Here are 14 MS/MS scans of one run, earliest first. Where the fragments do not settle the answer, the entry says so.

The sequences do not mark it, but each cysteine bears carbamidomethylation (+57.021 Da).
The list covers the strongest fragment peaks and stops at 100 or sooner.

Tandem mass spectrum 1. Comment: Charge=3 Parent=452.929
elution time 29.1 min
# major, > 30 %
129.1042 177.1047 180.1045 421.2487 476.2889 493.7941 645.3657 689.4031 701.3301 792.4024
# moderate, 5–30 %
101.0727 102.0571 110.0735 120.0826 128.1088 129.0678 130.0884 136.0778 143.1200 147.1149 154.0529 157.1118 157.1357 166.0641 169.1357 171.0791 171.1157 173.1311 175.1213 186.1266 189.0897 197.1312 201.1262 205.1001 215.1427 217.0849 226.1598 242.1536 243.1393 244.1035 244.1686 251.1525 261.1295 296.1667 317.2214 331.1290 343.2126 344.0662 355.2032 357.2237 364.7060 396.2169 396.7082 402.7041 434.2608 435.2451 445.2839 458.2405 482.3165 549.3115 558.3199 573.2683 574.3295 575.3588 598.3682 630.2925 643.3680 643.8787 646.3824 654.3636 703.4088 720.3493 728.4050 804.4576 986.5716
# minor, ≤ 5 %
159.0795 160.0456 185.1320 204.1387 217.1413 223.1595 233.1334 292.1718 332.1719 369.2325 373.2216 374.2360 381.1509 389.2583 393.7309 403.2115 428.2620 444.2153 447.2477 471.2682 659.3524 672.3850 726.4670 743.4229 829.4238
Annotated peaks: [(147.1149, "y1 +K"), (244.1686, "y2 +P"), (598.3682, "y5 +PKE"), (726.4670, "y6 +K"), (986.5716, "y8 +PY"), (493.7941, "y8 2+"), (558.3199, "y9 2+ +E"), (643.3680, "y11 2+ +GI"), (129.0678, "b2 +AG"), (242.1536, "b3 +I"), (129.1042, "y1-H2O"), (130.0884, "y1-NH3"), (226.1598, "y2-H2O"), (355.2032, "y3-H2O"), (549.3115, "y9-H2O 2+"), (101.0727, "a2"), (447.2477, "prec-NH3 3+"), (102.0571, "imm E"), (136.0778, "imm Y")]
Possible peptides:
1) AGIEPYKPKEPK [strong]
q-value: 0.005; Protein: DUF1015 family protein (RAK27_00850, A0AAW9JYB5); Position in protein: 282-293; Protein's organism: Carnobacterium maltaromaticum
Likely interfering peptide: VTGTVEVAK, 2+, precursor 452.27. Ions: b2 201.1262, y3 317.2214, y6 646.3824, y7 703.4088, y8 804.4576

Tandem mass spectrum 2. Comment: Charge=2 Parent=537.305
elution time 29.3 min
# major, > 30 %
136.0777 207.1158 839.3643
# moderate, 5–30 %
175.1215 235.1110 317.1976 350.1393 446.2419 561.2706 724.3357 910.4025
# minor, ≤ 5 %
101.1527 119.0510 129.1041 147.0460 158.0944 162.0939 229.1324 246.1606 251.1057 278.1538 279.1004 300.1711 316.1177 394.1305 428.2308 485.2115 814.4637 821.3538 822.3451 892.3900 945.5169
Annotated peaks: [(175.1215, "y1 +R"), (814.4637, "y8"), (158.0944, "y1-NH3"), (485.2115, "b4-NH3")]
Possible peptides:
1) KMQNAVGLGR [weak]

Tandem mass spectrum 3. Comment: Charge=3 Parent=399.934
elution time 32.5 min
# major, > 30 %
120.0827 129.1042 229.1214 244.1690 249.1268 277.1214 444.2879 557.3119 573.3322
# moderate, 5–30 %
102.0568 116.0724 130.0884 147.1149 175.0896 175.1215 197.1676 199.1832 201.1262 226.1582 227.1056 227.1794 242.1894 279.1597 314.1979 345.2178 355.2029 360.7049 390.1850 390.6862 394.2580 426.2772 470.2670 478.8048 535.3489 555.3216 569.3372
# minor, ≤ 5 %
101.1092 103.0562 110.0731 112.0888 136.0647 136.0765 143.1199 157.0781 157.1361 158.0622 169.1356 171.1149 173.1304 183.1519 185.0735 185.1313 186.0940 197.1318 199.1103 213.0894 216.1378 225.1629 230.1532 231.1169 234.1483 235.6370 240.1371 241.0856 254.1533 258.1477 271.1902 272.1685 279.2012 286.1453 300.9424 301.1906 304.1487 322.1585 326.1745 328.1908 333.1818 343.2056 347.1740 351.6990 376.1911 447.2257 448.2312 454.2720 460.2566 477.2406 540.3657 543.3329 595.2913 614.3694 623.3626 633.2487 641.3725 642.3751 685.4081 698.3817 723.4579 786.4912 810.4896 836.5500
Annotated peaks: [(147.1149, "y1 +K"), (234.1483, "y2 +S"), (786.4912, "y7"), (478.8048, "y9 2+ +GI"), (535.3489, "y10 2+ +I"), (242.1894, "b2 +KI"), (129.1042, "y1-H2O"), (130.0884, "y1-NH3"), (216.1378, "y2-H2O"), (225.1629, "b2-NH3"), (101.1092, "a1"), (394.2580, "prec-NH3 3+"), (112.0888, "imm R-NH3")]
Possible peptides:
1) KIGISRPVISK [strong]
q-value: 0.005; Protein: Sugar-binding transcriptional regulator (RAK27_09510, A0AAW9K355); Position in protein: 30-40; Protein's organism: Carnobacterium maltaromaticum

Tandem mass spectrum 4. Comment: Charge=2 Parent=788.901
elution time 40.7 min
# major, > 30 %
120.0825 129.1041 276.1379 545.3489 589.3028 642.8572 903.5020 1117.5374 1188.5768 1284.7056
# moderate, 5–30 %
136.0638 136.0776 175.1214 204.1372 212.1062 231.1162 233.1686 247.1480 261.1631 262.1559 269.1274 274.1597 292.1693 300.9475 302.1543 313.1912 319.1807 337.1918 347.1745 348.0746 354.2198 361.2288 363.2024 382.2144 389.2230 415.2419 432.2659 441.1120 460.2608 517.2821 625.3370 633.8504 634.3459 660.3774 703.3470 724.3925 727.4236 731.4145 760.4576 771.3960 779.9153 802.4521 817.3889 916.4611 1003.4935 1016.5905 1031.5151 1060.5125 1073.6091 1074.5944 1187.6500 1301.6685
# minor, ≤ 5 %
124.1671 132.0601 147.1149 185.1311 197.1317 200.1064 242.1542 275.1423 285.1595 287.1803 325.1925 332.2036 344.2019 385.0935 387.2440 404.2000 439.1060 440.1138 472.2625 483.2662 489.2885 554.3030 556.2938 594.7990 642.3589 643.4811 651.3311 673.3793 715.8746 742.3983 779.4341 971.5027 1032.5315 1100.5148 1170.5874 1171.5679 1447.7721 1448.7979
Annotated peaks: [(175.1214, "y1 +R"), (262.1559, "y2 +S"), (363.2024, "y3 +T"), (589.3028, "y5 +PE"), (703.3470, "y6 +N"), (817.3889, "y7 +N"), (916.4611, "y8 +V"), (1003.4935, "y9 +S"), (1060.5125, "y10 +G"), (1117.5374, "y11 +G"), (1188.5768, "y12 +A"), (1301.6685, "y13 +L"), (651.3311, "y13 2+"), (276.1379, "b3 +GAF"), (389.2230, "b4 +L"), (460.2608, "b5 +A"), (517.2821, "b6 +G"), (1100.5148, "y11-NH3"), (556.2938, "b7-H2O"), (742.3983, "b9-H2O"), (361.2288, "a4"), (432.2659, "a5"), (489.2885, "a6"), (242.1542, "int LAG"), (332.2036, "int AFL"), (120.0825, "imm F")]
Possible peptides:
1) GAFLAGGSVNNPETSR [very strong]
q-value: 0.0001

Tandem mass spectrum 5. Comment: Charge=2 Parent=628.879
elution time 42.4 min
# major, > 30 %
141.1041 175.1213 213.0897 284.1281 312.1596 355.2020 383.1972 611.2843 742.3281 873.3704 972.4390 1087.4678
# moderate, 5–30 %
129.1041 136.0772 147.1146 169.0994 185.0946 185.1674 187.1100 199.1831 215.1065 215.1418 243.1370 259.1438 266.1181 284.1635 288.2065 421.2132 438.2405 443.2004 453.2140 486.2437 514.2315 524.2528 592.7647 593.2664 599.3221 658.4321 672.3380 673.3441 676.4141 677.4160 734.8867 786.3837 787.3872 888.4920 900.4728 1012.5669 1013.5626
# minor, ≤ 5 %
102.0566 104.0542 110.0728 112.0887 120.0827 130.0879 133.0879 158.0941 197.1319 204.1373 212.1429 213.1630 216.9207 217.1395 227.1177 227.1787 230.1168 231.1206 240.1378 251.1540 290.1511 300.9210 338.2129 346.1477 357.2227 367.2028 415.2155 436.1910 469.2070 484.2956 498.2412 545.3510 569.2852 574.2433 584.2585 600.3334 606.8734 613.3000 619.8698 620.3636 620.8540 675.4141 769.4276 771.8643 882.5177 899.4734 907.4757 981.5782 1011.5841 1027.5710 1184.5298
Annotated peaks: [(175.1213, "y1 +R"), (545.3510, "y5"), (658.4321, "y6 +L"), (888.4920, "y8 +DD"), (213.1630, "b2 +VL"), (484.2956, "b4 +RD"), (599.3221, "b5 +D"), (769.4276, "b7 +LG"), (882.5177, "b8 +I"), (981.5782, "b9 +V"), (158.0941, "y1-NH3"), (259.1438, "y2-NH3"), (1027.5710, "y9-NH3"), (185.1674, "a2"), (619.8698, "prec-H2O 2+"), (620.3636, "prec-NH3 2+"), (112.0887, "imm R-NH3")]
Possible peptides:
1) VLRDDLGIVTR [strong]
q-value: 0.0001; Protein: Bifunctional protein GlmU (glmU, A0AAW9JRB1); Position in protein: 142-152; Protein's organism: Carnobacterium maltaromaticum
Likely interfering peptide: APDVMMSAYDR, 2+, precursor 628.28. Ions: b2 169.0994, b3 284.1281, y2 290.1511, b4 383.1972, y3 453.2140, y4 524.2528, y5 611.2843, y6 742.3281, y7 873.3704, y8 972.4390, y9 1087.4678, y10 1184.5298

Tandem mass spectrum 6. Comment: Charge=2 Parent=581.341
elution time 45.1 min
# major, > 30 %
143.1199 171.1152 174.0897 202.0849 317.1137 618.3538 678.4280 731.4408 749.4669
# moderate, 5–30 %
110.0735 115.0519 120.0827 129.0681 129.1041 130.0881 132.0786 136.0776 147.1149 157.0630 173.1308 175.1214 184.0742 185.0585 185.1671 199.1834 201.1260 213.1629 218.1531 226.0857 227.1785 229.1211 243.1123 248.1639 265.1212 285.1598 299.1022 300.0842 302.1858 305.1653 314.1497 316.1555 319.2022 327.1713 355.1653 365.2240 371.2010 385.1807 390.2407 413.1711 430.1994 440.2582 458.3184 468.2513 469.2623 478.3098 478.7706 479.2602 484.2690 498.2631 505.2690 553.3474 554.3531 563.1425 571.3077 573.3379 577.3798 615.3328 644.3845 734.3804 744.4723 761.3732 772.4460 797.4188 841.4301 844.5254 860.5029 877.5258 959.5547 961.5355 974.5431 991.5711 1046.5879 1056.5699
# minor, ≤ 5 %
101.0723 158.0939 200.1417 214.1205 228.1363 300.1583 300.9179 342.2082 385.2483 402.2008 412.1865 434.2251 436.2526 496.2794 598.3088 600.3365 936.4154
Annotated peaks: [(147.1149, "y1 +K"), (218.1531, "y2 +A"), (365.2240, "y3 +F"), (478.3098, "y4 +L"), (577.3798, "y5 +V"), (678.4280, "y6 +T"), (749.4669, "y7 +A"), (877.5258, "y8 +Q"), (991.5711, "y9 +N"), (171.1152, "b2 +AV"), (285.1598, "b3 +N"), (129.1041, "y1-H2O"), (130.0881, "y1-NH3"), (200.1417, "y2-H2O"), (201.1260, "y2-NH3"), (860.5029, "y8-NH3"), (974.5431, "y9-NH3"), (143.1199, "a2"), (314.1497, "int NQA"), (385.2483, "int ATVL"), (101.0723, "imm Q"), (120.0827, "imm F")]
Possible peptides:
1) AVNQATVLFAK [very strong]
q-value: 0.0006; Protein: Fructose-specific PTS transporter subunit EIIC (RAK27_05935, A0AAW9K4L0); Position in protein: 72-82; Protein's organism: Carnobacterium maltaromaticum
Likely interfering peptide: NSDLILDAATK, 2+, precursor 580.82. Ions: b2 202.0849, y2 248.1639, b3 317.1137, y3 319.2022, y4 390.2407, b4 430.1994, y5 505.2690, y6 618.3538, y7 731.4408, y8 844.5254, y9 959.5547, y10 1046.5879

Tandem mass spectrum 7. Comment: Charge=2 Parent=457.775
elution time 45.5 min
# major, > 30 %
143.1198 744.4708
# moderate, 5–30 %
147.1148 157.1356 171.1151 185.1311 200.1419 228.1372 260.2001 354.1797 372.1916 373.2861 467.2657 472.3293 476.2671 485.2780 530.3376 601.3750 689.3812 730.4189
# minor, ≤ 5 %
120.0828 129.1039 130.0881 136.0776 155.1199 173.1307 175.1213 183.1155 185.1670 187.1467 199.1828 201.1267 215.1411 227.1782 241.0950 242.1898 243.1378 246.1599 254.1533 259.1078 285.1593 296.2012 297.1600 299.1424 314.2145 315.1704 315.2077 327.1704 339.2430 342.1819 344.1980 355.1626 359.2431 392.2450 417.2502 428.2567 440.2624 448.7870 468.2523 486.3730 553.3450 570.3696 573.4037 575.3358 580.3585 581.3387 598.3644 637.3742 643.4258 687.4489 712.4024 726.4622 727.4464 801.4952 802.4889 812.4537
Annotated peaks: [(147.1148, "y1 +K"), (260.2001, "y2 +L"), (373.2861, "y3 +I"), (486.3730, "y4 +L"), (573.4037, "y5 +S"), (687.4489, "y6 +N"), (801.4952, "y7 +N"), (129.1039, "y1-H2O"), (130.0881, "y1-NH3"), (242.1898, "y2-H2O"), (392.2450, "y7-H2O 2+")]
Possible peptides:
1) [Acetyl]-ANNSLILK [strong]
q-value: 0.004; Protein: Uncharacterized protein (CKN69_13150, A0A5F0MH60); Position in protein: 2-9; Protein's organism: Carnobacterium divergens

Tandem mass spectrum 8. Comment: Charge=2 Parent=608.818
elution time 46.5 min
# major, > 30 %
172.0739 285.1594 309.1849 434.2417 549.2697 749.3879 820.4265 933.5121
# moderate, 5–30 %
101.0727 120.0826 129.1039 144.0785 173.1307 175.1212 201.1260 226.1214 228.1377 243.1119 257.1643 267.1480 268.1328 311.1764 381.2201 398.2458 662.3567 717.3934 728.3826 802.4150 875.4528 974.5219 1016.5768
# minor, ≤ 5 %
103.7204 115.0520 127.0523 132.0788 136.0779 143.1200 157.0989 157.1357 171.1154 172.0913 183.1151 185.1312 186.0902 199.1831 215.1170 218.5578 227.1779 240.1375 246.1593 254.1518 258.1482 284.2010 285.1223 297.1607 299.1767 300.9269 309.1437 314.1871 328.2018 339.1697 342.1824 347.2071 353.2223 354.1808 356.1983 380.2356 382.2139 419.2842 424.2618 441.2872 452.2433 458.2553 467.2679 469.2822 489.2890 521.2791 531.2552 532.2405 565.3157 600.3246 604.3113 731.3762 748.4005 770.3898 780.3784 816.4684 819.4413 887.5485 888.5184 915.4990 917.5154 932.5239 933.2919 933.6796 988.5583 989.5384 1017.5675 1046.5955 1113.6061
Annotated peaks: [(175.1212, "y1 +R"), (565.3157, "y4 +LYN"), (728.3826, "y5 +Y"), (875.4528, "y6 +F"), (974.5219, "y7 +V"), (115.0520, "b2 +GG"), (243.1119, "b3 +Q"), (342.1824, "b4 +V"), (215.1170, "a3"), (314.1871, "a4"), (101.0727, "imm Q"), (120.0826, "imm F"), (136.0779, "imm Y")]
Possible peptides:
1) GGQVFYLYNR [strong]
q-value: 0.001
Likely interfering peptide: NGLLASLNSTAR, 2+, precursor 608.85. Ions: b2 172.0739, y2 246.1593, b3 285.1594, y3 347.2071, b4 398.2458, y4 434.2417, b5 469.2822, y7 748.4005, y8 819.4413, y9 932.5239

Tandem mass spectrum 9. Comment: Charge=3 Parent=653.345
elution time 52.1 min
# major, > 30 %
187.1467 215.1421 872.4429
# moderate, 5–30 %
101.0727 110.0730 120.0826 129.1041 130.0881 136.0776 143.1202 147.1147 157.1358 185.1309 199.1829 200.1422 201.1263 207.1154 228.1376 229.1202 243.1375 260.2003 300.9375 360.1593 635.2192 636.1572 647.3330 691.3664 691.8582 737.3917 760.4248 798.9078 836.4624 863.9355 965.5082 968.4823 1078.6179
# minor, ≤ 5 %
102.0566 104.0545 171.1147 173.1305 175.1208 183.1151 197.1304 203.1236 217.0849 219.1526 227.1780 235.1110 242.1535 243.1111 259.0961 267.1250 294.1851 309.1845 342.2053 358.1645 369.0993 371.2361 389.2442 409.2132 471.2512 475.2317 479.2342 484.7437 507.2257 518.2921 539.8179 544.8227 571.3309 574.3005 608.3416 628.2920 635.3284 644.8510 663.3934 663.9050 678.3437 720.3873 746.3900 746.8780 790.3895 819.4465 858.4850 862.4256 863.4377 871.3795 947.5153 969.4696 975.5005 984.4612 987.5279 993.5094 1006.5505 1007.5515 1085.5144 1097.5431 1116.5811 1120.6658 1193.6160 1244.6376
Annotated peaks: [(147.1147, "y1 +K"), (260.2003, "y2 +L"), (389.2442, "y3 +E"), (518.2921, "y4 +E"), (647.3330, "y5 +E"), (760.4248, "y6 +I"), (691.3664, "y11 2+"), (798.9078, "y13 2+ +SQ"), (872.4429, "y14 2+ +F"), (215.1421, "b2 +TL"), (1085.5144, "b9"), (129.1041, "y1-H2O"), (130.0881, "y1-NH3"), (371.2361, "y3-H2O"), (746.3900, "y12-H2O 2+"), (746.8780, "y12-NH3 2+"), (790.3895, "y13-NH3 2+"), (863.4377, "y14-H2O 2+"), (863.9355, "y14-NH3 2+"), (197.1304, "b2-H2O"), (187.1467, "a2"), (199.1829, "int LI-CO"), (200.1422, "int NL-CO"), (207.1154, "int FS-CO"), (227.1780, "int LI"), (228.1376, "int NL"), (235.1110, "int FS"), (243.1375, "int IE"), (259.0961, "int EE"), (101.0727, "imm Q"), (102.0566, "imm E"), (110.0730, "imm H"), (120.0826, "imm F")]
Possible peptides:
1) TLFSQHQENLIEEELK [very strong]
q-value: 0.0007; Protein: XRE family transcriptional regulator (RAK27_17055, A0AAW9K3F9); Position in protein: 23-38; Protein's organism: Carnobacterium maltaromaticum
Likely interfering peptide: LDLEVEANYIK, 2+, precursor 653.86. Ions: b2 229.1202, b3 342.2053, b4 471.2512, y6 737.3917, y7 836.4624, y8 965.5082, y10 1193.6160

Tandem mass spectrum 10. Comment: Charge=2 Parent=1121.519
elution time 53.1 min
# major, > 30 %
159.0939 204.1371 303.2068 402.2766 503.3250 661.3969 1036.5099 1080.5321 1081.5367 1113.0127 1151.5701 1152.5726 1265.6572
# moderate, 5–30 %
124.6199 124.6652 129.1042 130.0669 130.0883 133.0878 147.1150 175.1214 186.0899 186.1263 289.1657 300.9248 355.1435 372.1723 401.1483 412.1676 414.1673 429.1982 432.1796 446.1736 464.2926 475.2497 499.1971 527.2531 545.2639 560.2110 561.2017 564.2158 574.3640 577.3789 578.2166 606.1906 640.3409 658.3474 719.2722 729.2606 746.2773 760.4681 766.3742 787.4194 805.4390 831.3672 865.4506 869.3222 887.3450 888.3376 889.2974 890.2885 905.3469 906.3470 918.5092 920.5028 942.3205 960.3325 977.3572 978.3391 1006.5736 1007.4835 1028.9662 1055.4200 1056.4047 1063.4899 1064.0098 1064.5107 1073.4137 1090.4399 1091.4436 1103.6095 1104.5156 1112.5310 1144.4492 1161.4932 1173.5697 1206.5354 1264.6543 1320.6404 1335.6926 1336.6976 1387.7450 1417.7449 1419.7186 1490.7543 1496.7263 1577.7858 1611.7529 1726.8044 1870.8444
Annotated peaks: [(175.1214, "y1 +R"), (289.1657, "y2 +N"), (475.2497, "y3 +W"), (766.3742, "y6 +GSF"), (865.4506, "y7 +V"), (1036.5099, "y9 +GN"), (1173.5697, "y10 +H"), (1320.6404, "y11 +F"), (1419.7186, "y12 +V"), (1490.7543, "y13 +A"), (1577.7858, "y14 +S"), (1064.0098, "y19 2+"), (401.1483, "b4"), (564.2158, "b5 +Y"), (1206.5354, "b11"), (1112.5310, "prec-H2O 2+"), (1113.0127, "prec-NH3 2+"), (159.0939, "imm W"), (1064.5107, "y19 2+ iso1")]
Possible peptides:
1) DNGNYTSAVFHGNVGSFWNR [very strong]
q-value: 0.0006
Likely interfering peptide: ANWGSDDCAIACCVSATVVGK, 2+, precursor 1121.00. Ions: y1 147.1150, b2 186.0899, y2 204.1371, y3 303.2068, b3 372.1723, y4 402.2766, y5 503.3250, y6 574.3640, y7 661.3969, y8 760.4681, y9 920.5028, b9 977.3572, y10 1080.5321, b10 1090.4399, y11 1151.5701, y12 1264.6543, y13 1335.6926

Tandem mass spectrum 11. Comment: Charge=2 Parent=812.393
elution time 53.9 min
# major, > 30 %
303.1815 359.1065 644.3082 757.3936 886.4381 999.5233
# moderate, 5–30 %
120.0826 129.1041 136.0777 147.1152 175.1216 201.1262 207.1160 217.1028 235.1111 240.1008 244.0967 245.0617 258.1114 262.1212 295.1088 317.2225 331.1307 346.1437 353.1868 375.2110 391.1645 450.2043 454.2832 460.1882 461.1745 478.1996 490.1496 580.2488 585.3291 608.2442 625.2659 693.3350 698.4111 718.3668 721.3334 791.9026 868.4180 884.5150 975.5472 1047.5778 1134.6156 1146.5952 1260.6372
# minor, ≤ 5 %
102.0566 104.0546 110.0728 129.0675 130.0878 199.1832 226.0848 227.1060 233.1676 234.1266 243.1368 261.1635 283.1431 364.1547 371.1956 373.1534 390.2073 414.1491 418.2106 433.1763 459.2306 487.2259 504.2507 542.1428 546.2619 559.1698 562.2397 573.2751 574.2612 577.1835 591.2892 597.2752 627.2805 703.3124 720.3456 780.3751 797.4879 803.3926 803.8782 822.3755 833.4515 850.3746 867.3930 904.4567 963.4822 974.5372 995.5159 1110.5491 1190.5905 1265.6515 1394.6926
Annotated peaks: [(175.1216, "y1 +R"), (303.1815, "y2 +Q"), (418.2106, "y3 +D"), (644.3082, "y5 +PE"), (757.3936, "y6 +I"), (886.4381, "y7 +E"), (999.5233, "y8 +L"), (1146.5952, "y9 +F"), (1260.6372, "y10 +N"), (235.1111, "b2 +FS"), (364.1547, "b3 +E"), (478.1996, "b4 +N"), (625.2659, "b5 +F"), (867.3930, "b7 +LE"), (627.2805, "y5-NH3"), (217.1028, "b2-H2O"), (346.1437, "b3-H2O"), (460.1882, "b4-H2O"), (461.1745, "b4-NH3"), (608.2442, "b5-NH3"), (720.3456, "b6-H2O"), (721.3334, "b6-NH3"), (850.3746, "b7-NH3"), (207.1160, "a2"), (450.2043, "a4"), (597.2752, "a5"), (803.3926, "prec-H2O 2+"), (803.8782, "prec-NH3 2+"), (226.0848, "int EN-H2O"), (227.1060, "int PE"), (233.1676, "int FL-CO"), (234.1266, "int NF-CO"), (243.1368, "int LE"), (244.0967, "int EN"), (261.1635, "int FL"), (262.1212, "int NF"), (331.1307, "int SEN"), (373.1534, "int ENF-H2O"), (390.2073, "int FLE"), (391.1645, "int ENF"), (504.2507, "int ENFL"), (102.0566, "imm E"), (120.0826, "imm F")]
Possible peptides:
1) FSENFLEIPEDQR [strong]
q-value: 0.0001; Protein: Transcriptional regulator (RAK27_03610, A0AAW9JW60); Position in protein: 39-51; Protein's organism: Carnobacterium maltaromaticum

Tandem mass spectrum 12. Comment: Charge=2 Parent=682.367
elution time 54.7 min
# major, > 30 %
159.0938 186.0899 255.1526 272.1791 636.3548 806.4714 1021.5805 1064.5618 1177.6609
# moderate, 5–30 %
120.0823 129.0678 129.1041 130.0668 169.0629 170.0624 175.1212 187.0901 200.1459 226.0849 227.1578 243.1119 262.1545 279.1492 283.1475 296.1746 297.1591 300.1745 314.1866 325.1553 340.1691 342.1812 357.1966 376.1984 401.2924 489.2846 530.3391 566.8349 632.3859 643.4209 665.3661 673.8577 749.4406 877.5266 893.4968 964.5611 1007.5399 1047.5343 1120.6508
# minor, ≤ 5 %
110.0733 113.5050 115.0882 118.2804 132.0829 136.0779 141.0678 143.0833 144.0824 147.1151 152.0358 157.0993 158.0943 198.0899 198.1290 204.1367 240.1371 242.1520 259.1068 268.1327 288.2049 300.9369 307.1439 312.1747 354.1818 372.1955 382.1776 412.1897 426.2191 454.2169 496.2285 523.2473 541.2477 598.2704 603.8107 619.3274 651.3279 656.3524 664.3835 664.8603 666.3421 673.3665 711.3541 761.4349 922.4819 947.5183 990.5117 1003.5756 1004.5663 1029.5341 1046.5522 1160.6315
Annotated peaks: [(175.1212, "y1 +R"), (262.1545, "y2 +S"), (376.1984, "y3 +N"), (489.2846, "y4 +L"), (636.3548, "y5 +F"), (749.4406, "y6 +I"), (893.4968, "y8 +SG"), (1007.5399, "y9 +N"), (1064.5618, "y10 +G"), (300.1745, "b2 +WL"), (357.1966, "b3 +G"), (158.0943, "y1-NH3"), (619.3274, "y5-NH3"), (990.5117, "y9-NH3"), (1046.5522, "y10-H2O"), (1047.5343, "y10-NH3"), (1160.6315, "y11-NH3"), (454.2169, "b4-NH3"), (541.2477, "b5-NH3"), (598.2704, "b6-NH3"), (711.3541, "b7-NH3"), (272.1791, "a2"), (673.3665, "prec-H2O 2+"), (673.8577, "prec-NH3 2+"), (259.1068, "int GNS"), (372.1955, "int LGNS"), (120.0823, "imm F"), (159.0938, "imm W")]
Possible peptides:
1) WLGNSGIFLNSR [very strong]
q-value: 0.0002; Protein: MBL fold metallo-hydrolase (RAK27_00565, A0AAW9JRE9); Position in protein: 30-41; Protein's organism: Carnobacterium maltaromaticum
Likely interfering peptide: GQGVGSAYLELIR, 2+, precursor 681.89. Ions: b2 186.0899, b3 243.1119, y2 288.2049, b4 342.1812, y3 401.2924, y4 530.3391, y5 643.4209, y7 877.5266, y8 964.5611, y9 1021.5805, y10 1120.6508

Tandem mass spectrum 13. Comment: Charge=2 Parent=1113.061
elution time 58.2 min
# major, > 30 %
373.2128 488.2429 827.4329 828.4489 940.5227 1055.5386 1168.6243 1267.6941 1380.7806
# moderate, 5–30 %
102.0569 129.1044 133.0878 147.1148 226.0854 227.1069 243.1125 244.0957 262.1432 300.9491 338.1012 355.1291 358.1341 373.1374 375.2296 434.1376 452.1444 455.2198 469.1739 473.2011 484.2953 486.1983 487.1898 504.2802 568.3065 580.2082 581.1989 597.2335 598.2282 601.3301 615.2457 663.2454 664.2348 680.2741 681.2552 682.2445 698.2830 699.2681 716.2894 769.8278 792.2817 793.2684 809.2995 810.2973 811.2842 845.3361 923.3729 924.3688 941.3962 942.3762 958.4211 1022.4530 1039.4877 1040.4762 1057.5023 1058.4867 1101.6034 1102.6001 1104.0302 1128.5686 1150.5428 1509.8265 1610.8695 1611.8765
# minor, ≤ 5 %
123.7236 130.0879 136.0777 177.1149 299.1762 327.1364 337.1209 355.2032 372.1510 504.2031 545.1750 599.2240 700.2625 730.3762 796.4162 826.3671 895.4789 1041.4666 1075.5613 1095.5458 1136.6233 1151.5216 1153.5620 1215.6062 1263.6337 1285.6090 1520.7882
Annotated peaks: [(147.1148, "y1 +K"), (373.2128, "y3 +PE"), (488.2429, "y4 +D"), (601.3301, "y5 +I"), (730.3762, "y6 +E"), (827.4329, "y7 +P"), (1055.5386, "y9 +DL"), (1168.6243, "y10 +L"), (1267.6941, "y11 +V"), (1380.7806, "y12 +I"), (1509.8265, "y13 +E"), (1610.8695, "y14 +T"), (244.0957, "b2 +EN"), (373.1374, "b3 +E"), (487.1898, "b4 +N"), (615.2457, "b5 +Q"), (716.2894, "b6 +T"), (845.3361, "b7 +E"), (958.4211, "b8 +I"), (1057.5023, "b9 +V"), (1285.6090, "b11 +LD"), (129.1044, "y1-H2O"), (130.0879, "y1-NH3"), (355.2032, "y3-H2O"), (226.0854, "b2-H2O"), (355.1291, "b3-H2O"), (469.1739, "b4-H2O"), (597.2335, "b5-H2O"), (698.2830, "b6-H2O"), (699.2681, "b6-NH3"), (941.3962, "b8-NH3"), (1039.4877, "b9-H2O"), (1040.4762, "b9-NH3"), (1153.5620, "b10-NH3"), (102.0569, "a1"), (227.1069, "int PE"), (243.1125, "int NQ"), (455.2198, "int DLPE"), (486.1983, "int NENQ"), (1611.8765, "y14 iso1")]
Possible peptides:
1) ENENQTEIVLDLPEIDPEK [very strong]
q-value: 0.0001; Protein: Protein RecA (recA, A0AAW9K4X1); Position in protein: 366-384; Protein's organism: Carnobacterium maltaromaticum

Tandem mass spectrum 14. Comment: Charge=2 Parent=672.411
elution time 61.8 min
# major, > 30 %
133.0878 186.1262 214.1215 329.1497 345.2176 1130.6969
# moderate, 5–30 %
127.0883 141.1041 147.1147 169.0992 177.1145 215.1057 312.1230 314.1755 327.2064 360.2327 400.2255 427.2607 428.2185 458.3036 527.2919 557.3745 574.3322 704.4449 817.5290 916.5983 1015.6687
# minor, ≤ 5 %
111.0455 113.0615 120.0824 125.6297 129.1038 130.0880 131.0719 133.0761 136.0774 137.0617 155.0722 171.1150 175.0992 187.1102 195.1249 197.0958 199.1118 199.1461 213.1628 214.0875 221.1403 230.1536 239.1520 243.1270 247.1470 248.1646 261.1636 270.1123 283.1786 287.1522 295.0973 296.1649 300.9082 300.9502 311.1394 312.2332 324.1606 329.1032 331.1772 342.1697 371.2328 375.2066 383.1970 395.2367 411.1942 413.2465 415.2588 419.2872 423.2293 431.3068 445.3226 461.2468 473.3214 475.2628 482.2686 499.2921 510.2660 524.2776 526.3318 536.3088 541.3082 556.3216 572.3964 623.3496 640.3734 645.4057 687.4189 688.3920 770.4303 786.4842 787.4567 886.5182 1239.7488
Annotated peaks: [(147.1147, "y1 +K"), (248.1646, "y2 +T"), (345.2176, "y3 +P"), (458.3036, "y4 +I"), (557.3745, "y5 +V"), (704.4449, "y6 +F"), (817.5290, "y7 +L"), (916.5983, "y8 +V"), (1015.6687, "y9 +V"), (1130.6969, "y10 +D"), (214.1215, "b2 +NV"), (329.1497, "b3 +D"), (428.2185, "b4 +V"), (527.2919, "b5 +V"), (640.3734, "b6 +L"), (886.5182, "b8 +FV"), (129.1038, "y1-H2O"), (130.0880, "y1-NH3"), (230.1536, "y2-H2O"), (327.2064, "y3-H2O"), (687.4189, "y6-NH3"), (197.0958, "b2-NH3"), (311.1394, "b3-H2O"), (312.1230, "b3-NH3"), (411.1942, "b4-NH3"), (510.2660, "b5-NH3"), (623.3496, "b6-NH3"), (186.1262, "a2"), (400.2255, "a4"), (499.2921, "a5"), (171.1150, "int PT-CO"), (187.1102, "int VD-CO"), (199.1118, "int PT"), (199.1461, "int VV"), (213.1628, "int VL"), (215.1057, "int VD"), (247.1470, "int FV"), (261.1636, "int LF"), (312.2332, "int VVL"), (314.1755, "int VDV"), (360.2327, "int VLF"), (413.2465, "int VDVV"), (427.2607, "int DVVL"), (473.3214, "int LFVI"), (120.0824, "imm F")]
Possible peptides:
1) NVDVVLFVIPTK [very strong]
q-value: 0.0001; Protein: Glycerol-3-phosphate dehydrogenase [NAD(P)+] (gpsA, A0AAW9K1S8); Position in protein: 72-83; Protein's organism: Carnobacterium maltaromaticum

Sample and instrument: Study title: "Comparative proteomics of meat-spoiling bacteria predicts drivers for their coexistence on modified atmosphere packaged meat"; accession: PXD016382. Conditions of this sample: material: bacterial cells; medium: meat simulation medium; time: exponential growth phase. Cleaved with trypsin. How were the spectra acquired? On Q Exactive HF-X, using HCD.